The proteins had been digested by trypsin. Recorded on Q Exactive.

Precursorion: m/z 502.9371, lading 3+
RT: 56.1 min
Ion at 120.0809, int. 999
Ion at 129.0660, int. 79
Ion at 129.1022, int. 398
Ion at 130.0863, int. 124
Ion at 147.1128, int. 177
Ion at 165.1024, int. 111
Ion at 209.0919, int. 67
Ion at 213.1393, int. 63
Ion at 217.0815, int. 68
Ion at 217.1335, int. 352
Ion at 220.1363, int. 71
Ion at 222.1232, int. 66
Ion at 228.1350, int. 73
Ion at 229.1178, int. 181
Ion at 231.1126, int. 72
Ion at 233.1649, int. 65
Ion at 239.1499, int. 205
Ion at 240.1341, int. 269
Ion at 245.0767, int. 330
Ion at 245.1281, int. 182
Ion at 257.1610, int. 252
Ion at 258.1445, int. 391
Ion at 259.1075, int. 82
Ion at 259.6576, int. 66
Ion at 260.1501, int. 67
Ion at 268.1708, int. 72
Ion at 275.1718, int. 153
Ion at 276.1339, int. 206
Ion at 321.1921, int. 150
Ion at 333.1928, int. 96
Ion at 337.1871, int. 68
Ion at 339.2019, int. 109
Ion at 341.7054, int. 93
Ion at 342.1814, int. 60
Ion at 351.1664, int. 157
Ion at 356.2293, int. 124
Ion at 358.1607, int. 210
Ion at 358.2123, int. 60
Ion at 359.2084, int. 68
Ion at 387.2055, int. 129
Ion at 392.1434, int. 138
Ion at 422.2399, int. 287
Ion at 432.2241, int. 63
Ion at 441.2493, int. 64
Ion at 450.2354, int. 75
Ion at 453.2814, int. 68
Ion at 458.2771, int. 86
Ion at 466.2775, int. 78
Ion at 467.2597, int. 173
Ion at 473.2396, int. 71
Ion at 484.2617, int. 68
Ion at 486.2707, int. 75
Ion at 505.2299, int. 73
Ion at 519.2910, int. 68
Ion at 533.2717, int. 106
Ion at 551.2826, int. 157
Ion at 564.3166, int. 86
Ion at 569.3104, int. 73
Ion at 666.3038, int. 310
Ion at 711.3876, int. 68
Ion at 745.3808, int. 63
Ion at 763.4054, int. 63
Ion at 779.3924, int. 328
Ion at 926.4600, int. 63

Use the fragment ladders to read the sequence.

Precursor at m/z 502.9371 and 3+, hence neutral mass 1505.789 Da.

y ions in order from the C-terminus, measured from water plus a proton (19.018):
y1 147.1128: +128.0950 = K
y2 275.1718: +128.0590 = Q
y3 422.2399: +147.0681 = F
y4 551.2826: +129.0427 = E
y5 666.3038: +115.0212 = D
y6 779.3924: +113.0886 = L/I
y7 926.4600: +147.0676 = F
Intact peptide (MH+) less the final y ion: 580.34 = an unassigned stretch

In the b series, reading runs from the N-terminus and begins at a proton (1.007):
b2 257.1610: +256.1537 = perhaps K + Q (order unknown)
b3 356.2293: +99.0683 = V

The complement of y 926.4600 lies 225.11 from b 356.2293: perhaps P + Q (order unknown)

These steps get as far as {256.1537}V{225.11}FLDEFQK, leaving the gaps open. L = Leu or Ile.

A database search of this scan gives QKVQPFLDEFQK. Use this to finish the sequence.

QK accounts for the 256.1537 gap (calc. 256.154).
QP accounts for the 225.11 gap (calc. 225.111).
Its calculated mass is 1505.788 Da, and the precursor gives 1505.789.

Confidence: 99%
Assignments:
y1	147.1128
y2	275.1718
y3	422.2399
y4	551.2826
y5	666.3038
y6	779.3924
y7	926.4600
b2	257.1610
b3	356.2293
y1-H2O	129.1022
y1-NH3	130.0863
y2-NH3	258.1445
y4-H2O	533.2717
b2-H2O	239.1499
b2-NH3	240.1341
b2-H2O²⁺	120.0809
b3-NH3	339.2019
b4-H2O	466.2775
b4-NH3	467.2597
b5-NH3	564.3166
b6-NH3	711.3876
internal-DE-CO	217.0815
internal-PF-CO	217.1335
internal-VQ	228.1350
internal-LD	229.1178
internal-DE	245.0767
internal-PF	245.1281
internal-FQ	276.1339
internal-LDE	358.1607
internal-PFL	358.2123
internal-DEF	392.1434
internal-KVQP	453.2814
internal-PFLD	473.2396
internal-QPFL	486.2707
internal-FLDE	505.2299